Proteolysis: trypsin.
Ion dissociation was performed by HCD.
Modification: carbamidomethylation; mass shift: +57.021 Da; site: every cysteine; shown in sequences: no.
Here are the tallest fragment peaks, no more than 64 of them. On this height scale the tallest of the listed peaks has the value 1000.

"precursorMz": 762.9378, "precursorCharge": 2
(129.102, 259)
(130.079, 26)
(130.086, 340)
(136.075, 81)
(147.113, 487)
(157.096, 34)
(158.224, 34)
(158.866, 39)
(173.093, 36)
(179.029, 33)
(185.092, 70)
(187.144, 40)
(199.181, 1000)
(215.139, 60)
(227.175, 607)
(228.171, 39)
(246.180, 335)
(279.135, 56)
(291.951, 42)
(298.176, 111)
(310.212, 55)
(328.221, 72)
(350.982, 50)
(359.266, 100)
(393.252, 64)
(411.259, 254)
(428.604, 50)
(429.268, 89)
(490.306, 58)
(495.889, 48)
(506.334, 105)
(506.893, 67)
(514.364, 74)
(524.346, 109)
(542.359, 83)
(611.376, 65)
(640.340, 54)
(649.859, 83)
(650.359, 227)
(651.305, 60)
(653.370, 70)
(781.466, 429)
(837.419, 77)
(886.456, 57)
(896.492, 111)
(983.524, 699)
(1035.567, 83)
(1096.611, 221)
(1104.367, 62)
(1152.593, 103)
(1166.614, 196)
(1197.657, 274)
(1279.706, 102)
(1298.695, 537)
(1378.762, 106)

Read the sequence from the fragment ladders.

The 2+ precursor ion, m/z 762.9378, has neutral mass 1523.861 Da.

Take water plus a proton (19.018) as the start and read the y series from the C-terminus:
y1 147.113: +128.095 = K
y2 246.180: +99.067 = V
y3 359.266: +113.086 = L/I
y4 490.306: +131.040 = M
y5 653.370: +163.064 = Y
y6 781.466: +128.096 = K
y7 896.492: +115.026 = D
y8 983.524: +87.032 = S
y9 1096.611: +113.087 = L/I
y10 1197.657: +101.046 = T
y11 1298.695: +101.038 = T
Remainder from the last y ion to MH+: 226.17 = tentatively L/I + L/I

We read the b series from the N-terminus, starting from a proton (1.007):
b2 227.175: +226.168 = tentatively L/I + L/I
b3 328.221: +101.046 = T
b4 429.268: +101.047 = T
b5 542.359: +113.091 = L/I
b ion 1035.567: +493.208 = an unread stretch
b ion 1166.614: +131.047 = M
b ion 1279.706: +113.092 = L/I
b ion 1378.762: +99.056 = V
From the last b ion to the whole peptide (MH+, less water): 128.10 = K

What the steps support is [226.168]TTLSDKYMLVK; they leave the rest open. Leu and Ile weigh the same, so both are written L.

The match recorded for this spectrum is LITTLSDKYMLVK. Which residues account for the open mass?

226.168 Da is LI, whose residues add up to 226.168.
The peptide's calculated mass is 1523.863 Da.

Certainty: 99%
Marked peaks: [(129.102, "y1-H2O"), (130.086, "y1-NH3"), (136.075, "imm. Y"), (147.113, "y1"), (187.144, "internal IT-CO"), (199.181, "a2"), (215.139, "internal IT"), (227.175, "b2"), (228.171, "y2-H2O"), (246.180, "y2"), (310.212, "b3-H2O"), (328.221, "b3"), (359.266, "y3"), (411.259, "b4-H2O"), (429.268, "b4"), (490.306, "y4"), (514.364, "a5"), (524.346, "b5-H2O"), (542.359, "b5"), (611.376, "b6-H2O"), (649.859, "y11 2+"), (653.370, "y5"), (781.466, "y6"), (896.492, "y7"), (983.524, "y8"), (1035.567, "b9"), (1096.611, "y9"), (1166.614, "b10"), (1197.657, "y10"), (1279.706, "b11"), (1298.695, "y11"), (1378.762, "b12")]